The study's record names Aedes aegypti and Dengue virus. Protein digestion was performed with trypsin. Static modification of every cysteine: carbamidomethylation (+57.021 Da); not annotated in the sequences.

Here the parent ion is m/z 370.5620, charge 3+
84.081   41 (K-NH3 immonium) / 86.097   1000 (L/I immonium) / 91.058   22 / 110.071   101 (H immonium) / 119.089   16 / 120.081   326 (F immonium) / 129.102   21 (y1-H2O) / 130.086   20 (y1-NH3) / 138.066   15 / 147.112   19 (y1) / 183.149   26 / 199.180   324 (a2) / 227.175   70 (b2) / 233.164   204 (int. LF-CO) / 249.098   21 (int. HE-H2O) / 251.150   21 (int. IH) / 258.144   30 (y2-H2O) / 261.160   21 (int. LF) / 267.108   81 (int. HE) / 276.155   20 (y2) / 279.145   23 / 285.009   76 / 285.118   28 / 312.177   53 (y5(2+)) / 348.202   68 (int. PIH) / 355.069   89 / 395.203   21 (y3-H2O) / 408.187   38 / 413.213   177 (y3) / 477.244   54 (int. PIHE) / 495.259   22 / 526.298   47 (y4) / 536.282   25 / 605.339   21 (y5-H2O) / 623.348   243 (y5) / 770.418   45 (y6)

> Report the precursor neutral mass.
Neutral mass = 3 × (m/z − 1.00728) = 1108.664 Da.

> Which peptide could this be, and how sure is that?
LILFPIHEK
ID confidence: very strong
Lower-ranked matches: nothing close

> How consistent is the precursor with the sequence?
The deviation from the calculated m/z of 370.5621 is -0.3 ppm.

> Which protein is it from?
60S ribosomal protein L13 (5565979, A0A903U2Z5, Aedes aegypti), residues 123 to 131; number of other genes with the same peptide: 2.

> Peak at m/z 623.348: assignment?
m/z 623.348 is labelled y5, which refers to the last 5 residues (PIHEK), charge 1+.

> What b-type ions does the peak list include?
b2.